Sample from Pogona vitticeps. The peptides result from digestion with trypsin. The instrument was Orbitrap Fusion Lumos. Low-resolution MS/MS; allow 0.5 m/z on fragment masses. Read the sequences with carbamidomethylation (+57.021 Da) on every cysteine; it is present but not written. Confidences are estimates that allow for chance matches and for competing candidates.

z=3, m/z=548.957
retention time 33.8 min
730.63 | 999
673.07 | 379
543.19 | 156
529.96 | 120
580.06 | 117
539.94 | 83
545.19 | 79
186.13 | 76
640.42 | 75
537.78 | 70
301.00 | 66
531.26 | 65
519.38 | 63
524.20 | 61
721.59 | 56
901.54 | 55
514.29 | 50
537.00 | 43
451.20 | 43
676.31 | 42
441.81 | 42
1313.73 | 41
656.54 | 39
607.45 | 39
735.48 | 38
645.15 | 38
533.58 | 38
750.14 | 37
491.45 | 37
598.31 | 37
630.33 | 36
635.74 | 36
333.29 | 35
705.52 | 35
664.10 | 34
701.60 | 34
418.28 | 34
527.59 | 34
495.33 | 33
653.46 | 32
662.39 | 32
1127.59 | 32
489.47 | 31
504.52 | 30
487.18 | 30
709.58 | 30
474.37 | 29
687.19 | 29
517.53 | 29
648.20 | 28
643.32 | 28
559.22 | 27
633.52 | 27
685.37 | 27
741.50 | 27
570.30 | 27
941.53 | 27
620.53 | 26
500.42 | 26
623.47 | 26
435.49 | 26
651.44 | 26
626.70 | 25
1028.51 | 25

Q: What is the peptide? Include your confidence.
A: GKDGETRPVSVSVGEK (prob. 99%)

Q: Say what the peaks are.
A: 186.13 = b(2); 333.29 = y(3); 487.18 = b(5); 514.29 = b(10)++; 519.38 = y(5); 543.19 = prec-H2O+++; 570.30 = b(6)-H2O; 580.06 = y(11)++; 607.45 = b(12)++; 673.07 = y(13)++; 685.37 = b(14)++; 705.52 = y(7); 730.63 = y(14)++; 750.14 = b(15)++; 901.54 = y(9)

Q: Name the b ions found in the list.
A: b2, b5, b10, b12, b14 and b15.

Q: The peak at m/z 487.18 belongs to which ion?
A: The ion b(5) accounts for m/z 487.18: the first 5 residues (GKDGE), charge 1+.